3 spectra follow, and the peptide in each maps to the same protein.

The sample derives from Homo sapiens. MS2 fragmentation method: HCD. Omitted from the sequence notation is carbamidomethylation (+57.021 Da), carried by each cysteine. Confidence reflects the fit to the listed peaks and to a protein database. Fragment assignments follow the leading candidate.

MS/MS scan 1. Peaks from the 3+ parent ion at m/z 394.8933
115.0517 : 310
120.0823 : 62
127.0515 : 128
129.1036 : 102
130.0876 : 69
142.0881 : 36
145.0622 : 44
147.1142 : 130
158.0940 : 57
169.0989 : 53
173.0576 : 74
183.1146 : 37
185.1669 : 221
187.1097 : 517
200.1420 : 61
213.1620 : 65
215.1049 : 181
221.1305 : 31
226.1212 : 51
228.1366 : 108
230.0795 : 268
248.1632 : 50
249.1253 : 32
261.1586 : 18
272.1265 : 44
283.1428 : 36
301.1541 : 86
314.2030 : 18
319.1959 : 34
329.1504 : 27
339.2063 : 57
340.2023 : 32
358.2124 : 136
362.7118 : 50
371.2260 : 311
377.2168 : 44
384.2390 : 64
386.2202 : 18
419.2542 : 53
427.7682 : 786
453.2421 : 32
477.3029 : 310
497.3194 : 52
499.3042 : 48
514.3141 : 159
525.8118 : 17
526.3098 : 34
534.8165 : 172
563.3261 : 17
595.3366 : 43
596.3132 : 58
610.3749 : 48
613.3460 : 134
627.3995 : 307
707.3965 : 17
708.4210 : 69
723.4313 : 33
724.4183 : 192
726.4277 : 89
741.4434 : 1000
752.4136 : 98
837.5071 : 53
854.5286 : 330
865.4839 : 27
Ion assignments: y1 +K 147.1142, y2 +N 261.1586, y3 +P 358.2124, y4 +R 514.3141, y5 +L 627.3995, y5++ 314.2030, y6 +N 741.4434, y6++ 371.2260, y7 +I 854.5286, y7++ 427.7682, y8++ +V 477.3029, y9++ +D 534.8165, y10++ +G 563.3261, b2 +GG 115.0517, b3 +D 230.0795, b4 +V 329.1504, y1-H2O 129.1036, y1-NH3 130.0876, y3-H2O 340.2023, y5-NH3 610.3749, y6-NH3 724.4183, y6-NH3++ 362.7118, y7-NH3 837.5071, y7-NH3++ 419.2542, y9-H2O++ 525.8118, a4 301.1541, internal GD-CO 145.0622, internal GD 173.0576, internal VI-CO 185.1669, internal DV-CO 187.1097, internal IN-CO 200.1420, internal VI 213.1620, internal DV 215.1049, internal IN 228.1366, internal GDV 272.1265, internal NLR 384.2390
Best hit: GGDVINLRPNK
Confidence: confident
Lower-ranked matches: none in contention

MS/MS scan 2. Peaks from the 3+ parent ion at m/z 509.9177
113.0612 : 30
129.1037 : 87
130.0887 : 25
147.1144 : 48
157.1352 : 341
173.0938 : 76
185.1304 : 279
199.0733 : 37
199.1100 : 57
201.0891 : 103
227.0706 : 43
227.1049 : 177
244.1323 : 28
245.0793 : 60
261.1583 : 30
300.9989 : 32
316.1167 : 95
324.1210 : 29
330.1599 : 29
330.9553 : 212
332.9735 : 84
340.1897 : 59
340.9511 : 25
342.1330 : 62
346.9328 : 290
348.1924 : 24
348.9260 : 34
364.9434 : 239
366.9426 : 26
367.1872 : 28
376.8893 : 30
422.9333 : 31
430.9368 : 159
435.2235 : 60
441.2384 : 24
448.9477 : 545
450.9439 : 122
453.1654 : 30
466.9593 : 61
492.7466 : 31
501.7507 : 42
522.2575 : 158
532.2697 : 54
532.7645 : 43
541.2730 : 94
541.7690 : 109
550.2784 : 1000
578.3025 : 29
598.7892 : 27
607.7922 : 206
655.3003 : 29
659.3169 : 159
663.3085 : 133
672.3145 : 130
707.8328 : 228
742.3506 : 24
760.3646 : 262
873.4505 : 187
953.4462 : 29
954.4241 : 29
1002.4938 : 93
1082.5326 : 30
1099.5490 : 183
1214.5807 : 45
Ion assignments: y1 +K 147.1144, y2 +N 261.1583, y3 +S 348.1924, y4 +S 435.2235, y5 +S 522.2575, y6 +H 659.3169, y6++ 330.1599, y7 +T 760.3646, y8 +L 873.4505, y9 +E 1002.4938, y9++ 501.7507, y10 +P 1099.5490, y10++ 550.2784, y11 +D 1214.5807, y11++ 607.7922, y12++ +E 672.3145, y13++ +A 707.8328, b2 +IA 185.1304, b6 655.3003, y1-H2O 129.1037, y1-NH3 130.0887, y2-NH3 244.1323, y7-H2O 742.3506, y9-H2O++ 492.7466, y10-H2O++ 541.2730, y10-NH3++ 541.7690, y11-H2O++ 598.7892, y12-H2O++ 663.3085, a2 157.1352, internal AE-CO 173.0938, internal PE-CO 199.1100, internal AE 201.0891, internal ED-H2O 227.0706, internal PE 227.1049, internal ED 245.0793, internal AED 316.1167, internal EDP-H2O 324.1210, internal PEL 340.1897, internal EDP 342.1330, internal PELT 441.2384, internal PELTH 578.3025
Best hit: IAEDPELTHSSSNK
Confidence: confident
Lower-ranked matches: none in contention

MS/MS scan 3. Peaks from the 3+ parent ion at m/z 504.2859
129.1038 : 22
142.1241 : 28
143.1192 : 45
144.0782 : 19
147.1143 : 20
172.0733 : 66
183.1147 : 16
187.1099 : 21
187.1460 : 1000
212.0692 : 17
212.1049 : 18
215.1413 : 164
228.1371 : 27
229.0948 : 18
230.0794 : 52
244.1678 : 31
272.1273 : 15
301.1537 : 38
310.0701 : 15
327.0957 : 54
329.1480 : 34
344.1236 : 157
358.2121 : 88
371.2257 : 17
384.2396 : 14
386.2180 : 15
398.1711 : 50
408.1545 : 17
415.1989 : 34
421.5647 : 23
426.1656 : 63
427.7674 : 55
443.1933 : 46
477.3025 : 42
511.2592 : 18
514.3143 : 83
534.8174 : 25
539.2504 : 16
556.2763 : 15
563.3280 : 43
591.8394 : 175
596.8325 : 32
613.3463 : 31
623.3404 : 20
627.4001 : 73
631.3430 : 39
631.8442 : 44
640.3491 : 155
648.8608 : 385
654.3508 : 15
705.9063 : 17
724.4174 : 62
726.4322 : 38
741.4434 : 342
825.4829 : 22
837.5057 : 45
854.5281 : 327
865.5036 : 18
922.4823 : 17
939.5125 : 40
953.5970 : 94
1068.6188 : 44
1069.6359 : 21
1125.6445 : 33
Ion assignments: y1 +K 147.1143, y3 +PN 358.2121, y4 +R 514.3143, y5 +L 627.4001, y6 +N 741.4434, y6++ 371.2257, y7 +I 854.5281, y7++ 427.7674, y8 +V 953.5970, y8++ 477.3025, y9 +D 1068.6188, y9++ 534.8174, y10 +G 1125.6445, y10++ 563.3280, y11++ +G 591.8394, y12++ +N 648.8608, b2 +TL 215.1413, y1-H2O 129.1038, y6-NH3 724.4174, y7-NH3 837.5057, y12-NH3++ 640.3491, a2 187.1460, internal NG-CO 144.0782, internal NG 172.0733, internal PN 212.1049, internal LN 228.1371, internal NGG 229.0948, internal GGD 230.0794, internal GDV 272.1273, internal GGDV 329.1480, internal NGGD 344.1236, internal NLR 384.2396
Best hit: TLNGGDVINLRPNK
Confidence: confident
Lower-ranked matches: none in contention

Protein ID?
Ras-related protein Rab-23 (RAB23, Q9ULC3).

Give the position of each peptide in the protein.
IAEDPELTHSSSNK (177-190), TLNGGDVINLRPNK (208-221), GGDVINLRPNK (211-221).

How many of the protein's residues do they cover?
Of the 237 residues in the protein, the peptides cover 28, or 12%.